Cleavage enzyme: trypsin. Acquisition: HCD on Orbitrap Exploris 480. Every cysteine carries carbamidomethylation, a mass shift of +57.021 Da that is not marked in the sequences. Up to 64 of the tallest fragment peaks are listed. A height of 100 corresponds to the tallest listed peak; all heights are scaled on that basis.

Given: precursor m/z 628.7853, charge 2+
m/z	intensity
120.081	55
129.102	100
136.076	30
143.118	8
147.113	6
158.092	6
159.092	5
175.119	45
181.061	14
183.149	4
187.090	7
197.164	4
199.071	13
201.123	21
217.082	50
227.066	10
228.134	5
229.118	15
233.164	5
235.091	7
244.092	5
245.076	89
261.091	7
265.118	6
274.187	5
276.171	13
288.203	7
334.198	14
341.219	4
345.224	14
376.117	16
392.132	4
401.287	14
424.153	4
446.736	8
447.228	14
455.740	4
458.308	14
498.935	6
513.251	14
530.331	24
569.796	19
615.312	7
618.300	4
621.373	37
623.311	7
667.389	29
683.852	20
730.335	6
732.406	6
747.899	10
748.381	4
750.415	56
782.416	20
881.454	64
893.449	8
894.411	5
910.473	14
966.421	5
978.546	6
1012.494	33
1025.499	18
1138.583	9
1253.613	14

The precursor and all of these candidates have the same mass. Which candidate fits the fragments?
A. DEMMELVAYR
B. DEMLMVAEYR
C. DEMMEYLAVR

Which one? C, DEMMEYLAVR.

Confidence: 0.99
Peak labels: 175.119 (y1+), 274.187 (y2+), 345.224 (y3+), 458.308 (y4+), 621.373 (y5+), 750.415 (y6+), 881.454 (y7+), 1012.494 (y8+), 245.076 (b2+), 376.117 (b3+), 158.092 (y1-NH3+), 732.406 (y6-H2O+), 227.066 (b2-H2O+), 217.082 (a2+), 261.091 (EM internal), 392.132 (EMM internal), 424.153 (MEY internal), 136.076 (Y immonium)